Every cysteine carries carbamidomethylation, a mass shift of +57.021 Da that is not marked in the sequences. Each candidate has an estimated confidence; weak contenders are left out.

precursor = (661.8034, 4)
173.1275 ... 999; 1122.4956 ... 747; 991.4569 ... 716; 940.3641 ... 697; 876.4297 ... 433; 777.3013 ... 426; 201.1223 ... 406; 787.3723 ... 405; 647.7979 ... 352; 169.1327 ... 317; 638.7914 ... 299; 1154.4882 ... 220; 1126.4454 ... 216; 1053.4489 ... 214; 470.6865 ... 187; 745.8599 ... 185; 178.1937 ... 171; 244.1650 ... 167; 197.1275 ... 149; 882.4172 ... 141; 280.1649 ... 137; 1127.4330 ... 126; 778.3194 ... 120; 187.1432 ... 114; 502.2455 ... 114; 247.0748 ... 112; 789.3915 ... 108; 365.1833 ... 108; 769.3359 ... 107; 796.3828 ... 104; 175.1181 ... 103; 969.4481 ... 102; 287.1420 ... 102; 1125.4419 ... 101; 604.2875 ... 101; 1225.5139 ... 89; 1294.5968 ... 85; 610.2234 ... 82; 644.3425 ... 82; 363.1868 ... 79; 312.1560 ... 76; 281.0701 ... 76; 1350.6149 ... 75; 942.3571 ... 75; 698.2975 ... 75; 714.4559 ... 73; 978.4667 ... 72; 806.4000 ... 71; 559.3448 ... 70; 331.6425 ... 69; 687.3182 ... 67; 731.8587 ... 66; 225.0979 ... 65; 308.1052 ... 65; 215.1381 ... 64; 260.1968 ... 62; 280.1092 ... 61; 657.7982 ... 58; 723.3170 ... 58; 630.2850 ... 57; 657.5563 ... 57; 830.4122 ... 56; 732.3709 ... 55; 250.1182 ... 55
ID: KFCFDAISHTSPVTLYDCHSMK
Probability correct: 0.99
Formula: C116H174N30O35S3 | Protein's organism: Homo sapiens | Observed mass: 2643.184 Da | Stretches of unproven order: K1-D5, H9-T10, P12-V13, S20-K22
Fragment annotation:
| m/z | ion |
|---|---|
| 331.6425 | y5^2 |
| 365.1833 | y3 |
| 470.6865 | y7^2 |
| 502.2455 | y4 |
| 604.2875 | b10^2 |
| 638.7914 | b11-H2O^2 |
| 647.7979 | b11^2 |
| 657.5563 | p-NH3^4 |
| 687.3182 | b12-H2O^2 |
| 698.2975 | b5 |
| 745.8599 | b13^2 |
| 769.3359 | b6 |
| 777.3013 | y6 |
| 787.3723 | b14-H2O^2 |
| 796.3828 | b14^2 |
| 882.4172 | b7 |
| 940.3641 | y7 |
| 969.4481 | b8 |
| 1053.4489 | y8 |
| 1154.4882 | y9 |
| 1294.5968 | b11 |
| 1350.6149 | y11 |

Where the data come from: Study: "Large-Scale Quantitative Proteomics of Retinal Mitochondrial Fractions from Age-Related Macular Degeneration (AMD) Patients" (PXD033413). The sample was sourced from Homo sapiens. Recorded for this sample: material: retinal pigment epithelium, organelle-enriched fraction; clinical group: early AMD (Minnesota Grading System stage 2). Proteins were subjected to digestion with trypsin. What were the spectra measured on? Orbitrap Fusion Lumos.